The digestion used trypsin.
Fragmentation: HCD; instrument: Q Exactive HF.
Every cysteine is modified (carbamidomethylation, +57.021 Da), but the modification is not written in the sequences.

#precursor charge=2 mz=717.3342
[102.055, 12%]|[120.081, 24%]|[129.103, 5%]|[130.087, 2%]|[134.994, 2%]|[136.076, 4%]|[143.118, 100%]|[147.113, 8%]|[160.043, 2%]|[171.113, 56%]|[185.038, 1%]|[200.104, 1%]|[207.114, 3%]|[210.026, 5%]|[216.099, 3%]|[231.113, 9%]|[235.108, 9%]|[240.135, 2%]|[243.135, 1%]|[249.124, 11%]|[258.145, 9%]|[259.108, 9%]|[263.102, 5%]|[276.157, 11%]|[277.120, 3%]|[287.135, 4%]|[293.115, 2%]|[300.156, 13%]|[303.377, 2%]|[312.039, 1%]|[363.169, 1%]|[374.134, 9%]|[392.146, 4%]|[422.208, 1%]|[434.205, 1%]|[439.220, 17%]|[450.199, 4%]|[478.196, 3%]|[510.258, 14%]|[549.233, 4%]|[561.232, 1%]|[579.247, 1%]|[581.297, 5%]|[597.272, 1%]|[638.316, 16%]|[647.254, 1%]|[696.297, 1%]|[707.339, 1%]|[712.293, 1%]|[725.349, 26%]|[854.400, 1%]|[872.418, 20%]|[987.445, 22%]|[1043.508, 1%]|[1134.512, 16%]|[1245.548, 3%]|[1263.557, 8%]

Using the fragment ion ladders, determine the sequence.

From precursor m/z 717.3342 and charge 2+, the neutral mass comes to 1432.654 Da.

The y-ion series, read from the C-terminus, with a start of 19.018 (water plus a proton):
y1 147.113: +128.095 = K
y2 276.157: +129.044 = E
y3 439.220: +163.063 = Y
y4 510.258: +71.038 = A
y5 581.297: +71.039 = A
y6 638.316: +57.019 = G
y7 725.349: +87.033 = S
y8 872.418: +147.069 = F
y9 987.445: +115.027 = D
y10 1134.512: +147.067 = F
y11 1263.557: +129.045 = E
MH+ exceeds the last y ion by 170.10, corresponding to a gap that may be A + V, or G + L/I (this step gives no order)

b series, N-terminal residue first, counted from a proton (1.007):
b2 171.113: +170.106 = a gap that may be A + V, or G + L/I (this step gives no order)
b3 300.156: +129.043 = E

Putting the steps together: <170.106>EFDFSGAAYEK. This is not a full sequence.

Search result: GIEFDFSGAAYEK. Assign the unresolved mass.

- GI: calculated 170.106, observed 170.106
Calculated mass 1432.651 Da; observed 1432.654 Da.

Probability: 0.99
Labelled peaks: imm(E) = 102.055; imm(F) = 120.081; y1-H2O+ = 129.103; y1-NH3+ = 130.087; imm(Y) = 136.076; a2+ = 143.118; y1+ = 147.113; b2+ = 171.113; int. GAA = 200.104; int. FS-CO = 207.114; int. SGA = 216.099; int. FS = 235.108; int. IE = 243.135; int. EF-CO = 249.124; y2-H2O+ = 258.145; int. EF-H2O = 259.108; int. FD = 263.102; y2+ = 276.157; int. EF = 277.120; int. SGAA = 287.135; int. YE = 293.115; b3+ = 300.156; int. FSGA = 363.169; int. EFD-H2O = 374.134; int. EFD = 392.146; y3+ = 439.220; y4+ = 510.258; y5+ = 581.297; y6+ = 638.316; y7-H2O+ = 707.339; y7+ = 725.349; y8-H2O+ = 854.400; y8+ = 872.418; y9+ = 987.445; y10+ = 1134.512; y11-H2O+ = 1245.548; y11+ = 1263.557